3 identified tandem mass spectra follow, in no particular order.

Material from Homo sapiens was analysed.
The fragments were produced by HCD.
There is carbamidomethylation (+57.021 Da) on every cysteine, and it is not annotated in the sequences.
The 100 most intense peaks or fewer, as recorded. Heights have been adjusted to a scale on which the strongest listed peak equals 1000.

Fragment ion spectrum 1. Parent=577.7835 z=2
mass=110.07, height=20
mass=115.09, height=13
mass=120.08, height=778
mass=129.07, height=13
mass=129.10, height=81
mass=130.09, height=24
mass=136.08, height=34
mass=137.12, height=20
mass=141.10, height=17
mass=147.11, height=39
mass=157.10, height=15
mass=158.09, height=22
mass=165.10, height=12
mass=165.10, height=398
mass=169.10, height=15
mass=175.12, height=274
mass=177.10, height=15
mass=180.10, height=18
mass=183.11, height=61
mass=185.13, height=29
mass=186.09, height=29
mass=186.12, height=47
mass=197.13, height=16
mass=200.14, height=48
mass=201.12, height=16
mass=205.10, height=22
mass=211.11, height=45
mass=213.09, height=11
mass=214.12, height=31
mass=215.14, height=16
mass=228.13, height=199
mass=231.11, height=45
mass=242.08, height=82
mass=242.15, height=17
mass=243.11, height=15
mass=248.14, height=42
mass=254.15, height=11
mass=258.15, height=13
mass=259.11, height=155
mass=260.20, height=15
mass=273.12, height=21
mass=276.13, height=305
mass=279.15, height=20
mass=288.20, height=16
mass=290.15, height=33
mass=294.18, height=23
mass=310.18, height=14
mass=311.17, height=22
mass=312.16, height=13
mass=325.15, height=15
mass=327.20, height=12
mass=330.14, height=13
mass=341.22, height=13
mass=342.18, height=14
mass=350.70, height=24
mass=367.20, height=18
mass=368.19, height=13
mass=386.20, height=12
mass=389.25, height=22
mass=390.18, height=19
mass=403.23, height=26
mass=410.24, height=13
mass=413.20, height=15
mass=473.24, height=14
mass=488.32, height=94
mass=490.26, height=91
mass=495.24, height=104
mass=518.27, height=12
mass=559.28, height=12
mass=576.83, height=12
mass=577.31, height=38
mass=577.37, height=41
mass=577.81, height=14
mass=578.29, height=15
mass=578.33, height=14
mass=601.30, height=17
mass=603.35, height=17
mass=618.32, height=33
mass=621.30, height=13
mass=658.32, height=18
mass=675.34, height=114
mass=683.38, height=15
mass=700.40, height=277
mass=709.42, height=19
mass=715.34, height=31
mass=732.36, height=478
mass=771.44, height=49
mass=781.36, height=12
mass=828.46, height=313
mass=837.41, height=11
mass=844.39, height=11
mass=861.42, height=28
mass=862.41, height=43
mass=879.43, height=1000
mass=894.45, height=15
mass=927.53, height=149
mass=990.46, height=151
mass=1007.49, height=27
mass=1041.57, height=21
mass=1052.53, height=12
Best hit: FQFGGQSLDR
Confidence: 0.99
Elemental formula: C51H75N15O16
Bonds covered: 9 of 9
From protein: PH and SEC7 domain-containing protein 4 (PSD4, Q8NDX1)
Neutral mass: 1153.552 Da
Fragment ions:
F immonium 120.08
y1-NH3 158.09
y1 175.12
int. FG-CO 177.10
int. SL-H2O 183.11
int. SL 201.12
int. FG 205.10
int. GGQ 243.11
a2 248.14
b2-NH3 259.11
y2-NH3 273.12
b2 276.13
y2 290.15
int. GGQS 330.14
y3-NH3 386.20
int. QFGG 390.18
y3 403.23
y4-NH3 473.24
y4 490.26
y9-H2O 2+ 495.24
y5-NH3 601.30
y5 618.32
y6-NH3 658.32
y6 675.34
y7-NH3 715.34
y7 732.36
y8-H2O 861.42
y8-NH3 862.41
y8 879.43
y9-NH3 990.46
y9 1007.49

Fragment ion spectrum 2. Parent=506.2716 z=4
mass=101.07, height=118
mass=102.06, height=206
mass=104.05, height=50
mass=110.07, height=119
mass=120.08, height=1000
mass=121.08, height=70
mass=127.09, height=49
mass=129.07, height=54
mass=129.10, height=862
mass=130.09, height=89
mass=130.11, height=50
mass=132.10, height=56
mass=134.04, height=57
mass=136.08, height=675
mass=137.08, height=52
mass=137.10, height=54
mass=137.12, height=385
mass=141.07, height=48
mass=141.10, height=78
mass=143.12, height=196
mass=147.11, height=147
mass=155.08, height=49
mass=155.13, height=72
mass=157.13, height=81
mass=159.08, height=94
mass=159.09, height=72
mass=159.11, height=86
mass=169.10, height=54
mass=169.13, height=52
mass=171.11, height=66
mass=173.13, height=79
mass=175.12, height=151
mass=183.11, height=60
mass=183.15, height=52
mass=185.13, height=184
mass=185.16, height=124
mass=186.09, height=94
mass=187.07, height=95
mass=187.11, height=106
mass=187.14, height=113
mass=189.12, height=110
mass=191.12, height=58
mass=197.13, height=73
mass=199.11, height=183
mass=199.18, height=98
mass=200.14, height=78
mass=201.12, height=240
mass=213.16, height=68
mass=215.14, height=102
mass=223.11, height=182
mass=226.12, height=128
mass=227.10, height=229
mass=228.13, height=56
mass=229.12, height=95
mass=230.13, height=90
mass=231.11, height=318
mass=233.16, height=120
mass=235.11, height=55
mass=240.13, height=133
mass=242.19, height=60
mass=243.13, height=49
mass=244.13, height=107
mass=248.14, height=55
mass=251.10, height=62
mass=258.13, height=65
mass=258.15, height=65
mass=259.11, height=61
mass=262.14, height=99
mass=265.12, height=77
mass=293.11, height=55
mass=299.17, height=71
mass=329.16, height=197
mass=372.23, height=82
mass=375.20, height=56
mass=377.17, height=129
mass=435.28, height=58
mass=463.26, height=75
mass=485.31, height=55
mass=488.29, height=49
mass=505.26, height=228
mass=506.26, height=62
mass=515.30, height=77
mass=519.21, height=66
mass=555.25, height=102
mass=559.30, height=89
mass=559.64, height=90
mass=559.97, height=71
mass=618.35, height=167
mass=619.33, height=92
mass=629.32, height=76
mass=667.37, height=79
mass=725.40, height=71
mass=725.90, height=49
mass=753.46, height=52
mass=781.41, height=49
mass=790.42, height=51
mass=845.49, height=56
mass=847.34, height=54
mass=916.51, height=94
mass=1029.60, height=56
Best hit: QFAPEYEKIANILKDKD
Confidence: 0.99
Elemental formula: C92H144N22O29
Bonds covered: 9 of 16
From protein: Protein disulfide-isomerase A4 (PDIA4, P13667)
Neutral mass: 2021.057 Da
Fragment ions:
a1 101.07
E immonium 102.06
F immonium 120.08
F immonium isotope 121.08
y1 134.04
Y immonium 136.08
Y immonium isotope 137.08
y2-H2O 244.13
a2 248.14
b2-H2O 258.13
b2-NH3 259.11
y2 262.14
int. IAN 299.17
b3-H2O 329.16
int. KDK 372.23
y3 377.17
int. LKDK 485.31
y9 2+ 515.30
int. PEYE 519.21
b5-H2O 555.25
y14 3+ 559.30
y14 3+ isotope 559.64
y14 3+ 2nd isotope 559.97
y5 618.35
y12 2+ 725.40
y12 2+ isotope 725.90
y13-NH3 2+ 781.41
y7 845.49
y8 916.51
y9 1029.60

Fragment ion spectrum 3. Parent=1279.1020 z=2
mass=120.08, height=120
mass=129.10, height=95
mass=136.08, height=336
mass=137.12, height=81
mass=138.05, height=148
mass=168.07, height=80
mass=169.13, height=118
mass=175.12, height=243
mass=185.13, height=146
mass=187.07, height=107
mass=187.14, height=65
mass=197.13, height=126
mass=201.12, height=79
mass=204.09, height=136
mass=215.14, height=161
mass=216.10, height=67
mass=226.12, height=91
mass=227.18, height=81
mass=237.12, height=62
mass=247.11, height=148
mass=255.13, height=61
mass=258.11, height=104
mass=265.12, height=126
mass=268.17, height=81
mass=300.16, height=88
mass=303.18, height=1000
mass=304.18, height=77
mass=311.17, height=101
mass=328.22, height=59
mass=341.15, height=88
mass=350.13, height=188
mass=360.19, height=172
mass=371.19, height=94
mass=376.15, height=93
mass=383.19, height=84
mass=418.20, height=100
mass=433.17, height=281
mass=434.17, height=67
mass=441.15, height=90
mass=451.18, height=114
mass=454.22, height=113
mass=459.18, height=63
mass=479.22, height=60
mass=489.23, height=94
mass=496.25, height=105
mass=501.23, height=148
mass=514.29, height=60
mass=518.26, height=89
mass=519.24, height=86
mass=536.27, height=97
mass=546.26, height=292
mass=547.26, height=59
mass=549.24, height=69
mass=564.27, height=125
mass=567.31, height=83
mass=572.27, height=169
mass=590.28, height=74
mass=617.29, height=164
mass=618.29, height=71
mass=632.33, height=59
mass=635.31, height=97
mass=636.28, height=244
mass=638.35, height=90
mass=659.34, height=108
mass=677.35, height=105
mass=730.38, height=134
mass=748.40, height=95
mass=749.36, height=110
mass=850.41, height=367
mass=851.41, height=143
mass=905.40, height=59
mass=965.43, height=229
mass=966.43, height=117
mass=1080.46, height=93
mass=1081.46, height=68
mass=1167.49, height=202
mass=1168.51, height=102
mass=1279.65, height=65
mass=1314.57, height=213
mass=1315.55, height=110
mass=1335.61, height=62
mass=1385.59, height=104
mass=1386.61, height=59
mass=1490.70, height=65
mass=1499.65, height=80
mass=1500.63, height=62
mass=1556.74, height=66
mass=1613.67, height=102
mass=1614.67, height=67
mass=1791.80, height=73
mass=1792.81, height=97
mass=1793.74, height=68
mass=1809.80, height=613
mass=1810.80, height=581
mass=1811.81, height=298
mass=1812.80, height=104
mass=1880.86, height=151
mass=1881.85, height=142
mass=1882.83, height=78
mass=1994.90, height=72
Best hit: GEYTLLAPVNNAFSDDTLSMDQR
Confidence: 0.99
Elemental formula: C109H169N29O40S
Bonds covered: 20 of 22
From protein: Periostin (POSTN, Q15063)
Neutral mass: 2556.189 Da
Fragment ions:
F immonium 120.08
Y immonium 136.08
int. PV-CO 169.13
y1 175.12
int. LA 185.13
b2 187.07
int. TL-CO 187.14
int. PV 197.13
int. LS 201.12
int. TL 215.14
int. LL 227.18
int. YT-CO 237.12
int. YT-H2O 247.11
int. YT 265.12
int. APV 268.17
y2 303.18
y2 isotope 304.18
int. PVN 311.17
int. TLL 328.22
b3 350.13
y3 418.20
b4-H2O 433.17
b4-H2O isotope 434.17
b4 451.18
int. PVNNA 496.25
a5 536.27
b5-H2O 546.26
b5-H2O isotope 547.26
y4 549.24
b5 564.27
y5 636.28
b6-H2O 659.34
b6 677.35
b7-H2O 730.38
b7 748.40
y6 749.36
y7 850.41
y7 isotope 851.41
y16 2+ 905.40
y8 965.43
y8 isotope 966.43
y9 1080.46
y9 isotope 1081.46
y10 1167.49
y11 1314.57
y12 1385.59
y13 1499.65
y14 1613.67
y14 isotope 1614.67
b17-NH3 1791.80
y16-NH3 1792.81
y16 1809.80
y16 isotope 1810.80
y16 2nd isotope 1811.81
y16 3rd isotope 1812.80
y17 1880.86
y17 isotope 1881.85